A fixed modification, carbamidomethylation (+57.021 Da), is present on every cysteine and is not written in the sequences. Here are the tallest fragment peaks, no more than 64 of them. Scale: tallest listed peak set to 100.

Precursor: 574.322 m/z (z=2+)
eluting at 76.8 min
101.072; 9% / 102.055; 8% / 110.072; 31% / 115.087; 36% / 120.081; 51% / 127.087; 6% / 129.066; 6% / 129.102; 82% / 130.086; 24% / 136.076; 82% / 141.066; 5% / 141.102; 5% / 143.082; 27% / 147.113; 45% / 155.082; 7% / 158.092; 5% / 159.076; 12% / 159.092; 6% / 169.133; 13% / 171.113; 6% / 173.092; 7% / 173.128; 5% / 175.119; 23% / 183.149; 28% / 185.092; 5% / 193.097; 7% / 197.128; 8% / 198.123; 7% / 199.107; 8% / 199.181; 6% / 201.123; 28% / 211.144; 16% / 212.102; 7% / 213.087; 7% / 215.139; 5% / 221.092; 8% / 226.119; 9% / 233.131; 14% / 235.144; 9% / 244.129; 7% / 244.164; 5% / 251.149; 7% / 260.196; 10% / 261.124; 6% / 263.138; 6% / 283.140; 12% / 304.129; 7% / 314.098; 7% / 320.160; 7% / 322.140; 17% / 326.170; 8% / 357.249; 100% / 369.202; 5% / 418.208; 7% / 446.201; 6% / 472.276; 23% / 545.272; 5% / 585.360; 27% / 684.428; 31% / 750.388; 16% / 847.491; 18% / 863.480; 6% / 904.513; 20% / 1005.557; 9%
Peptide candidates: {"AATGYVIDPIK": "99%"}
Modifications: none; Calculated monoisotopic mass: 1146.6285 Da; Backbone bonds with an ion: 9 of 10; Protein: Plectin (PLEC, Q15149); Residues: 4108-4118; Species: Homo sapiens; Observed mass: 1146.629 Da; Order not shown by the fragments: none
Marked peaks:
m/z 147.113: y1
m/z 260.196: y2
m/z 357.249: y3
m/z 472.276: y4
m/z 585.360: y5
m/z 684.428: y6
m/z 847.491: y7
m/z 904.513: y8
m/z 1005.557: y9
m/z 143.082: b2
m/z 244.129: b3
m/z 129.102: y1-H2O
m/z 130.086: y1-NH3
m/z 226.119: b3-H2O
m/z 283.140: b4-H2O
m/z 446.201: b5-H2O
m/z 545.272: b6-H2O
m/z 115.087: a2
m/z 141.066: internal TG-H2O
m/z 155.082: internal AT-H2O
m/z 159.076: internal TG
m/z 173.092: internal AT
m/z 183.149: internal PI-CO
m/z 185.092: internal DP-CO
m/z 193.097: internal GY-CO
m/z 211.144: internal PI
m/z 213.087: internal DP
m/z 221.092: internal GY
m/z 235.144: internal YV-CO
m/z 263.138: internal YV
m/z 304.129: internal TGY-H2O
m/z 320.160: internal GYV
m/z 322.140: internal TGY
m/z 326.170: internal IDP
m/z 136.076: Y immonium

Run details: Derived from Homo sapiens. The sample: material: peripheral blood mononuclear cells; treatment: inflammatory stimulation plus dexamethasone; extract: nuclear proteins; method: Q Exactive LC-MS/MS. Fragmentation = HCD.